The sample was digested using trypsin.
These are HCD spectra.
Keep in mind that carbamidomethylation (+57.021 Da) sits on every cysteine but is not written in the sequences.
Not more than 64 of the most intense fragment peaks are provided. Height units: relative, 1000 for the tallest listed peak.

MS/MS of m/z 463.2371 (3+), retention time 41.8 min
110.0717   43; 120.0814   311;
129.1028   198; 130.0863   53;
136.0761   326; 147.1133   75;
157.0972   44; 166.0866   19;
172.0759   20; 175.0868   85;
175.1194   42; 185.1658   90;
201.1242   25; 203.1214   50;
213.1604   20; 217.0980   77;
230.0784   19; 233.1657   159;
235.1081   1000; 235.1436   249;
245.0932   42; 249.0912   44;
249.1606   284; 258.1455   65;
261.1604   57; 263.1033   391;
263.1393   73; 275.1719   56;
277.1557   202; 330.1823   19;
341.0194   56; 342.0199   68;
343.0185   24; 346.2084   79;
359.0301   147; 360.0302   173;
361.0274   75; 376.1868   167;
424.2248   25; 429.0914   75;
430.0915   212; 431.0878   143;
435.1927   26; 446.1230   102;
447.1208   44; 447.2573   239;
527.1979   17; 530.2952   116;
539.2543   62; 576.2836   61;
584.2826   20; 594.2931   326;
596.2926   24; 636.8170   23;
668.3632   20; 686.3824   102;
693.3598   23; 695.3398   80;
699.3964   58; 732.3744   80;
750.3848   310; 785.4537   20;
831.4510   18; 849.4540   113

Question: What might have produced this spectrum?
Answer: DFLYVGVM[Oxidation]TAQK
Reliability: high

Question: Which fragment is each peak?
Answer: 120.0814 Imm-F | 129.1028 y1-H2O | 130.0863 y1-NH3 | 136.0761 Imm-Y | 147.1133 y1 | 157.0972 internal VG | 233.1657 internal FL-CO | 235.1081 a2 | 235.1436 internal YV-CO | 245.0932 b2-H2O | 249.0912 internal M[Oxidation]T | 249.1606 internal LY-CO | 258.1455 y2-NH3 | 261.1604 internal FL | 263.1033 b2 | 263.1393 internal YV | 275.1719 y2 | 277.1557 internal LY | 346.2084 y3 | 376.1868 b3 | 424.2248 internal FLY | 447.2573 y4 | 530.2952 y5-CH4SO | 539.2543 b4 | 576.2836 y5-H2O | 594.2931 y5 | 686.3824 y7-CH4SO | 693.3598 y6 | 695.3398 b6 | 732.3744 y7-H2O | 750.3848 y7 | 785.4537 y8-CH4SO | 831.4510 y8-H2O | 849.4540 y8

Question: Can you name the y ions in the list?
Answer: y1, y2, y3, y4, y5, y6, y7 and y8.

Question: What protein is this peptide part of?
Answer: Chondroitin sulfate synthase 3 (CHSY3, Q70JA7), residues 171 to 182.

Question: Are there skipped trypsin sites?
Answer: No missed cleavages.

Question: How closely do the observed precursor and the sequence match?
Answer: m/z calculated: 463.2357. Resulting error: +3.0 ppm.